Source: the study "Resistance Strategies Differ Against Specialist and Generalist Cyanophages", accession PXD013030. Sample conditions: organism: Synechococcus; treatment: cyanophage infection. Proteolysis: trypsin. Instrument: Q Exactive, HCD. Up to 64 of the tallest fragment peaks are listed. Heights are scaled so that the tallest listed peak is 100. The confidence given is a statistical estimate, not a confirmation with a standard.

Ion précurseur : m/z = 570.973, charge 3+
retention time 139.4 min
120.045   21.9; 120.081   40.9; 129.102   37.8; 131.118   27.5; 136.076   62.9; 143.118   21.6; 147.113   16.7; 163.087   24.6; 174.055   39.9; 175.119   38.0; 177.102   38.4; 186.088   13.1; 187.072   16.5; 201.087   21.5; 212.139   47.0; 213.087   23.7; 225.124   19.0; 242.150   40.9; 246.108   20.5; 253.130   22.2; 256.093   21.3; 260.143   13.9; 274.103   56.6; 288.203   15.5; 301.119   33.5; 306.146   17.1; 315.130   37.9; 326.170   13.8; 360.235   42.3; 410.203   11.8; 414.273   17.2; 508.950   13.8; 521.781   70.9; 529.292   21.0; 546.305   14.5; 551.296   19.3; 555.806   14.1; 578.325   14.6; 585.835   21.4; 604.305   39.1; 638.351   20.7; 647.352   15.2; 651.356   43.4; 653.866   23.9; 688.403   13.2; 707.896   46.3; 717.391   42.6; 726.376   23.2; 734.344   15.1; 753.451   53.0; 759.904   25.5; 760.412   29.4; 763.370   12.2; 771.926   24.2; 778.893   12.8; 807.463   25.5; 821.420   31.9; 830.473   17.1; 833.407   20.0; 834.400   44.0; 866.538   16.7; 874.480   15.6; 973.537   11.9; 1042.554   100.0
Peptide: IQQGEIPDILEDK[Carbamidomethyl]R, very likely, 90%
PTMs: carbamidomethylation on K13
Chemical formula: C73H123N21O26
Monoisotopic mass: 1709.8948 Da
Matched intensity: 29%
Neutral mass: 1709.897 Da
Order not shown by the fragments: I1-Q2, Q3-E5, P7-D8, E11-D12
Ion assignments: 1042.554 = y8; 521.781 = y8++; 717.391 = y5; 360.235 = y2; 242.150 = b2; 604.305 = y4; 175.119 = y1; 315.130 = QGE internal; 726.376 = y12-H2O++; 225.124 = b2-NH3; 830.473 = y6; 578.325 = y9++; 326.170 = IPD internal; 410.203 = b4-NH3